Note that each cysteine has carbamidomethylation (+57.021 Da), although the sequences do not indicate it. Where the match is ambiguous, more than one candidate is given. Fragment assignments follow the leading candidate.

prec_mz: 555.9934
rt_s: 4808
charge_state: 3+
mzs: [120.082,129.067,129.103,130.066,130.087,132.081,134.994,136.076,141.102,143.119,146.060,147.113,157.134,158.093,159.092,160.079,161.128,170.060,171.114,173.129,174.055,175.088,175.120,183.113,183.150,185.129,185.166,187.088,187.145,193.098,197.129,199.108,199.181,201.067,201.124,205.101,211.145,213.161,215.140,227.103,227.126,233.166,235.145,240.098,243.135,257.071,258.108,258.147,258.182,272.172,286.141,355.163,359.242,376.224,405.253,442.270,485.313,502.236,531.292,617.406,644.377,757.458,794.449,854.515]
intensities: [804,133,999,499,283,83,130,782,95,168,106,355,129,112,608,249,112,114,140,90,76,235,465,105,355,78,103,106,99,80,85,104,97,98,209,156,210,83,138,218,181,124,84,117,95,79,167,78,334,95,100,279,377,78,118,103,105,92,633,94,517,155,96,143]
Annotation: y1+ (175.120), y3+ (359.242), y5+ (531.292), y6+ (644.377), y7+ (757.458), y8+ (854.515), b2+ (258.108), y1-NH3+ (158.093), b2-H2O+ (240.098), b7-H2O+ (794.449), internal IGD (286.141), internal KELA (442.270)
Proposed peptide: EQIKELAPLIGDIAR
Assignment confidence: 0.99
Other candidates: none close
Chemical formula: C74H128N20O23
Calculated monoisotopic mass: 1664.9461 Da
Precursor error: +7.3 ppm
Protein's organism: Kuenenia stuttgartiensis
Observed mass: 1664.958 Da
Order taken from the database: E1-Q2, I3-A7, G11-D12, I13-A14

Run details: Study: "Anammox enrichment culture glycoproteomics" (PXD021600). The study's record names Candidatus Kuenenia stuttgartensis and Candidatus Brocadia sapporoensis. Experimental condition: material: enrichment culture biomass. Protease used: trypsin. Acquisition details: instrument Q Exactive, fragmentation HCD.